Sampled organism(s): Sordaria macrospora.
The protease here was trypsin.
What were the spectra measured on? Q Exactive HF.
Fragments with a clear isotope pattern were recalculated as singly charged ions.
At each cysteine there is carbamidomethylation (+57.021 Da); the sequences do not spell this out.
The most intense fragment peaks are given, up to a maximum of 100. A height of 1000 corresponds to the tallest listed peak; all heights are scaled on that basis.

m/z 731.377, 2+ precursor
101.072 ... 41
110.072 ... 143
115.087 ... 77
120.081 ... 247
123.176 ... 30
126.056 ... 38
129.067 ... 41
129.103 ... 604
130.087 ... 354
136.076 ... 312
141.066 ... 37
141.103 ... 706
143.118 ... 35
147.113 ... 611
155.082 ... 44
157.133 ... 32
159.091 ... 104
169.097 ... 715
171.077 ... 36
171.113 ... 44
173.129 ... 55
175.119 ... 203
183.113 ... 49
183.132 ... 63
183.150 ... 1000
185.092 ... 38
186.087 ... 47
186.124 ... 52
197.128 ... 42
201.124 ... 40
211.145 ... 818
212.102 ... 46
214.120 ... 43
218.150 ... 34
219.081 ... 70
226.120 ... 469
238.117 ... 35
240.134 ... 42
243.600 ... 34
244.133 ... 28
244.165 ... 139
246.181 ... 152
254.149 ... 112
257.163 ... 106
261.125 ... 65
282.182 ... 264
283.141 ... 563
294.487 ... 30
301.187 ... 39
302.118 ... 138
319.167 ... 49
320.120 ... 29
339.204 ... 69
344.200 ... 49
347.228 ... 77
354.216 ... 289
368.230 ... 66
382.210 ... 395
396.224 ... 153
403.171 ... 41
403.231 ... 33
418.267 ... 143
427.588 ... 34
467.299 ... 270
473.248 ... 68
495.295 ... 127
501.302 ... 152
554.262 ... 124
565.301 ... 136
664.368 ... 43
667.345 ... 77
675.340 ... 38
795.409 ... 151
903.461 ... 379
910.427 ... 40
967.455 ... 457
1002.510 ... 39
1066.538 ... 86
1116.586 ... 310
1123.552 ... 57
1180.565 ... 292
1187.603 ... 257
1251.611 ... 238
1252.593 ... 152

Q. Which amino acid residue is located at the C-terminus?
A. It is lysine (K).

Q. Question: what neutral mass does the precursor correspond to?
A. That works out to 1460.739 Da: (m/z − 1.00728) × 2.

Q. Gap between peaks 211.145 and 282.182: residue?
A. The gap equals 71.037 and corresponds to alanine (A), which has a residue mass of 71.037.

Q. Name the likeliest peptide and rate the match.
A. {"LPAGGVGDMVM(+15.99)ATVK": "confident"}

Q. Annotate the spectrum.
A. 129.103 (y1-H2O), 130.087 (y1-NH3), 147.113 (y1), 183.150 (a2), 186.087 (internal-AGG), 211.145 (b2), 214.120 (internal-GGV), 226.120 (internal-PAG), 246.181 (y2), 282.182 (b3), 283.141 (internal-PAGG), 339.204 (b4), 347.228 (y3), 368.230 (a5), 382.210 (internal-PAGGV), 396.224 (b5), 418.267 (y4), 467.299 (a6), 495.295 (b6), 501.302 (y5-CH4SO), 565.301 (y5), 664.368 (y6), 667.345 (b8), 795.409 (y7), 903.461 (y9-CH4SO), 910.427 (y8), 967.455 (y9), 1066.538 (y10), 1123.552 (y11), 1180.565 (y12), 1187.603 (y13-CH4SO), 1251.611 (y13)